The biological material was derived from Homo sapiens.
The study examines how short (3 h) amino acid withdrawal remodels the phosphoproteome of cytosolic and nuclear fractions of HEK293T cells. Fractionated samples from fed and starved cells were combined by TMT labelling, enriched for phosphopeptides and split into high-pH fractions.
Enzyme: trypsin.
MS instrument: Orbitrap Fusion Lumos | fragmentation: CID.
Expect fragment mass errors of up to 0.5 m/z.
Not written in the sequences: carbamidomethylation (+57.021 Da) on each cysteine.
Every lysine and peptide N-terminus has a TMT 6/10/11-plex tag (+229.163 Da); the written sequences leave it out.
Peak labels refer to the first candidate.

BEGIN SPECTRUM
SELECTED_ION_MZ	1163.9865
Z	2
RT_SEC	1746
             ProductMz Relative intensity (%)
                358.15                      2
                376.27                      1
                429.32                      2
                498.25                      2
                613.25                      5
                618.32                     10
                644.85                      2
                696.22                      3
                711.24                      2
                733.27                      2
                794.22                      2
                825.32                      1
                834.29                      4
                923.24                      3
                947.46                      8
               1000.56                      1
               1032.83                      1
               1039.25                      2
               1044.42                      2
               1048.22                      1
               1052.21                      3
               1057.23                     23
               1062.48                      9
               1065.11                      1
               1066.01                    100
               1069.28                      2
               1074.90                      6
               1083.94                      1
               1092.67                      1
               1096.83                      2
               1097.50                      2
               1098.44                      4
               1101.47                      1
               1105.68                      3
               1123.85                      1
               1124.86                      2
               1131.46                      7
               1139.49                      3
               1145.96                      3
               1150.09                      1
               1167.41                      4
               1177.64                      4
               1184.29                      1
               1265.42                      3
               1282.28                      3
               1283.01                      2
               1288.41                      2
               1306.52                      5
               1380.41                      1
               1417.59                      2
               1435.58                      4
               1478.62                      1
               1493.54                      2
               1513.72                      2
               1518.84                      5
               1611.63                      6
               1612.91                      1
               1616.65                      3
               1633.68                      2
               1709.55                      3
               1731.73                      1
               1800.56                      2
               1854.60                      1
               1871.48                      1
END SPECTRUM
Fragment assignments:
b2: 429.32
b3-H3PO4: 498.25
b4-H3PO4: 613.25
y3: 618.32
y9-H2O²⁺: 644.85
b4: 711.24
y4: 733.27
b5-H3PO4: 794.22
y5: 834.29
b6-H3PO4: 923.24
y6: 947.46
b7-H3PO4: 1052.21
y7: 1062.48
b8-H3PO4: 1167.41
y8: 1177.64
b8: 1265.42
b9-H3PO4: 1282.28
y9: 1306.52
b9: 1380.41
y10-H2O: 1417.59
y10: 1435.58
y11-H3PO4: 1518.84
b12-H3PO4: 1611.63
y11: 1616.65
y12-H3PO4: 1633.68
b12: 1709.55
ID: QAS(+79.97)DT(+79.97)EEDDITDNQK
Reliability: high
Lower-ranked matches: none close
Mods: phosphorylation on S3 and phosphorylation on T5 | Formula: C82[13C]8H147N21[15N]2O44P2 | Theoretical neutral mass: 2325.9657 Da | Precursor error: -3.1 ppm | Matched intensity: 33% | From protein: Ubinuclein-2 (UBN2, Q6ZU65) | Position in protein: 248-262 | Organism: Homo sapiens | Neutral mass: 2325.958 Da | Stretches of unproven order: Q1-A2, S3-D4, N13-K15